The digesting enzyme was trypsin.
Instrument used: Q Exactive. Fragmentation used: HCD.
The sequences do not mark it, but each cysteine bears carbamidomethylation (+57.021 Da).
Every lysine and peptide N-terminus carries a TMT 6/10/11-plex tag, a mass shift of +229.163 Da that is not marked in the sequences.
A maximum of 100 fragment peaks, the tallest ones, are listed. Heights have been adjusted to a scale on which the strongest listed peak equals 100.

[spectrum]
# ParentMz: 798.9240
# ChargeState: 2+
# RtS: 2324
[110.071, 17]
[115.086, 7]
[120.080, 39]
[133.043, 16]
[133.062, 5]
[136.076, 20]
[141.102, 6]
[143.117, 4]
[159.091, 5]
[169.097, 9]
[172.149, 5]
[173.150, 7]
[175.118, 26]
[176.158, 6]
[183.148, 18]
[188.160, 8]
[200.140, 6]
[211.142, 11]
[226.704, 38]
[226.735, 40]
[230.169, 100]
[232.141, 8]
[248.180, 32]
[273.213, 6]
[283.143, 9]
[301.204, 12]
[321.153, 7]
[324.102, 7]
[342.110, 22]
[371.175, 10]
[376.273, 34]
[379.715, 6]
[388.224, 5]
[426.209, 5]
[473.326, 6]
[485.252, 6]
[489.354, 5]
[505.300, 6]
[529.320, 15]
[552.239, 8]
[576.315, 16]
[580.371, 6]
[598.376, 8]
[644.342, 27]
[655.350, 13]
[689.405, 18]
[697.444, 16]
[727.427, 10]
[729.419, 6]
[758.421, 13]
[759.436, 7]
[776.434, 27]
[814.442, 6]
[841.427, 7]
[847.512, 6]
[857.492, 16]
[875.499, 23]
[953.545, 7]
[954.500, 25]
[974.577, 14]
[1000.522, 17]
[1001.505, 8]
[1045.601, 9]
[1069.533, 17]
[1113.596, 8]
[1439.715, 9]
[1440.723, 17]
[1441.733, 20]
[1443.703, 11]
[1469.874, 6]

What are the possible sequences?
{"STSAISVVAPICY": 0.99}

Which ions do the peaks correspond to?
133.043: imm C(cam), 136.076: imm Y, 230.169: tag ion, 324.102: y2-H2O, 342.110: y2, 552.239: y4, 576.315: b4, 689.405: b5, 758.421: b6-H2O, 759.436: b6-H2O isotope, 776.434: b6, 847.512: a7, 857.492: b7-H2O, 875.499: b7, 974.577: b8, 1045.601: b9